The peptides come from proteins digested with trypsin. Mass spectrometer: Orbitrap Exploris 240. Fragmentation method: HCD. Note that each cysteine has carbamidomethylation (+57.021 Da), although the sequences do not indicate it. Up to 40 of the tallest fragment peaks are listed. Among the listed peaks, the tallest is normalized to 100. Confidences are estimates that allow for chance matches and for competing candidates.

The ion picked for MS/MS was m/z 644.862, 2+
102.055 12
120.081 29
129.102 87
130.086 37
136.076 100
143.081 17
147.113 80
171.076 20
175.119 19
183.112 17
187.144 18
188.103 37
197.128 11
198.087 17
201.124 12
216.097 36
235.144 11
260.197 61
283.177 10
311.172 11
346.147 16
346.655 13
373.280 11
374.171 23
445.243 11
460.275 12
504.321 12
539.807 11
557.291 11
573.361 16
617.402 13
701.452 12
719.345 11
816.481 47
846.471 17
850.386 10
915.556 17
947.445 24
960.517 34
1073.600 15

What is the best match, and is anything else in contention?
(pyro)-QVYVDKLAELK
Reliability: 99%

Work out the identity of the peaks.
{"y1 +K": 147.113, "y2 +L": 260.197, "y4 +AE": 460.275, "y5 +L": 573.361, "y6 +K": 701.452, "y7 +D": 816.481, "y8 +V": 915.556, "y9++ +Y": 539.807, "b3 +(pyro)-QVY": 374.171, "y1-H2O": 129.102, "y1-NH3": 130.086, "a2": 183.112, "imm. E": 102.055, "imm. Y": 136.076}

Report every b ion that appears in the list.
b3.

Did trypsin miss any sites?
1; cleavage was missed after K6.